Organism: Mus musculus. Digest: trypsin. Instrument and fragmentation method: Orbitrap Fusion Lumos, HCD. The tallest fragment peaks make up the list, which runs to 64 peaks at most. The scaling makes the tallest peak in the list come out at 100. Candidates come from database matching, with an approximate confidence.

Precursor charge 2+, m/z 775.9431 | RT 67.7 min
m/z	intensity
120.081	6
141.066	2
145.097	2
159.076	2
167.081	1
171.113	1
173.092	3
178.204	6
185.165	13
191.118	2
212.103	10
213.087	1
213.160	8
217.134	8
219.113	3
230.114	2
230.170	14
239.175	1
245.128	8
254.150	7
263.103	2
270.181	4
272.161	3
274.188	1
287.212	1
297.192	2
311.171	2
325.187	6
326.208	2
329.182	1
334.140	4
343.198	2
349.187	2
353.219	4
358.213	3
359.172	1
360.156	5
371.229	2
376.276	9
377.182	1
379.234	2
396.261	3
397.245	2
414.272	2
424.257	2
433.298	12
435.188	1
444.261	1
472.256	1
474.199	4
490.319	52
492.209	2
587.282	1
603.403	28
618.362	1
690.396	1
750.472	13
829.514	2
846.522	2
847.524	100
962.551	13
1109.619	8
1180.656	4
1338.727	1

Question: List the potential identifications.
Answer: VLGTAFDPFLGGK(tmt)
Match confidence: 99%

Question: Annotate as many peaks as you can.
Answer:
- Imm-F, 120.081
- internal GT-H2O, 141.066
- internal TA-CO, 145.097
- internal GT, 159.076
- internal LG, 171.113
- internal TA, 173.092
- a2+, 185.165
- internal AF-CO, 191.118
- internal GTA-H2O, 212.103
- internal DP, 213.087
- b2+, 213.160
- internal PF-CO, 217.134
- internal AF, 219.113
- internal GTA, 230.114
- tag ion, 230.170
- internal PF, 245.128
- internal LGT-H2O, 254.150
- internal FD, 263.103
- b3+, 270.181
- internal LGT, 272.161
- internal AFD, 334.140
- internal LGTA, 343.198
- b4-H2O+, 353.219
- internal PFL, 358.213
- internal FDP, 360.156
- b4+, 371.229
- y1+, 376.276
- internal GTAF, 377.182
- b5-H2O+, 424.257
- y2+, 433.298
- internal TAFD, 435.188
- internal PFLGG, 472.256
- y3+, 490.319
- y4+, 603.403
- y5+, 750.472
- y6+, 847.524
- y7+, 962.551
- y8+, 1109.619
- y9+, 1180.656
- y11+, 1338.727

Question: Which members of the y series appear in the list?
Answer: y1, y2, y3, y4, y5, y6, y7, y8, y9 and y11.

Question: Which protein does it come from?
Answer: Heat shock protein 105 kDa (Hsph1, Q61699), residues 222 to 234.

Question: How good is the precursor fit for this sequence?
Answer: Error in ppm: +0.6 (calculated m/z 775.9426).